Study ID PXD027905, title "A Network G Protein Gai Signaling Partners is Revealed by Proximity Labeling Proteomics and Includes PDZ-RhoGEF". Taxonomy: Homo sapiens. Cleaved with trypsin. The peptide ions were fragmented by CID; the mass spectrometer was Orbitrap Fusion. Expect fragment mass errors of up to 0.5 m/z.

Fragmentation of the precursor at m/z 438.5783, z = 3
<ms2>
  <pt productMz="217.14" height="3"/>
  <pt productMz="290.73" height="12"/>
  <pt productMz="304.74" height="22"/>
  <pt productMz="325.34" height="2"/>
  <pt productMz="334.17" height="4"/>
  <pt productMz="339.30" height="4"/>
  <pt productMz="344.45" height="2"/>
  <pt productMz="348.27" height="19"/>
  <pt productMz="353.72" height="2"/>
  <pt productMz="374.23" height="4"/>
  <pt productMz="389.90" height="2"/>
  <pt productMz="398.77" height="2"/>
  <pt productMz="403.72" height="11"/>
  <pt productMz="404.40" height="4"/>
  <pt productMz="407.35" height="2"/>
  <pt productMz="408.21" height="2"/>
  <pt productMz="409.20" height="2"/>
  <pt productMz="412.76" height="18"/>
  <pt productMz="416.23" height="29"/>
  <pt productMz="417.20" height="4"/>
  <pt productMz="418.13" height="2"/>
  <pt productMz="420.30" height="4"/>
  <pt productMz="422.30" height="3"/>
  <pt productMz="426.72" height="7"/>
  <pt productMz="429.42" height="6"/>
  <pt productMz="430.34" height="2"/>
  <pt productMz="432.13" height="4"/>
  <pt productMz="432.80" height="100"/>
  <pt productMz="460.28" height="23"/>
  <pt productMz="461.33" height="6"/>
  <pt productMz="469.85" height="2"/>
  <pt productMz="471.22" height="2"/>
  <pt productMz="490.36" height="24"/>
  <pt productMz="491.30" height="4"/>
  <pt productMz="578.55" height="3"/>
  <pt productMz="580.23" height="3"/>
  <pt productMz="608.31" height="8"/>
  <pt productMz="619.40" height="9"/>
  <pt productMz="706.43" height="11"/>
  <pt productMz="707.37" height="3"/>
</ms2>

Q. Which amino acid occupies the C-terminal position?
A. Lysine (K)

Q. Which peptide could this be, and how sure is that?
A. [TMT6plex]-GSPHSEGGK[TMT6plex] [very high, 99%]

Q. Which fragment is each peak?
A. 217.14 [y2 2+], 304.74 [b4 2+], 348.27 [b5 2+], 353.72 [y5 2+], 374.23 [b2], 403.72 [b6-H2O 2+], 412.76 [b6 2+], 416.23 [y2-NH3], 417.20 [y2-NH3 isotope], 422.30 [y6 2+], 432.80 [prec-H2O 3+], 469.85 [b8 2+], 471.22 [b3], 490.36 [y3], 491.30 [y3 isotope], 608.31 [b4], 619.40 [y4], 706.43 [y5], 707.37 [y5 isotope]

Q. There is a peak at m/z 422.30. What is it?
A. It is y6 2+ at m/z 422.30: the last 6 residues (HSEGGK), charge 2+.

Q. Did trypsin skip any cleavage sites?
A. Zero missed sites.

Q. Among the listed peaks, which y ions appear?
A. y2, y3, y4, y5 and y6.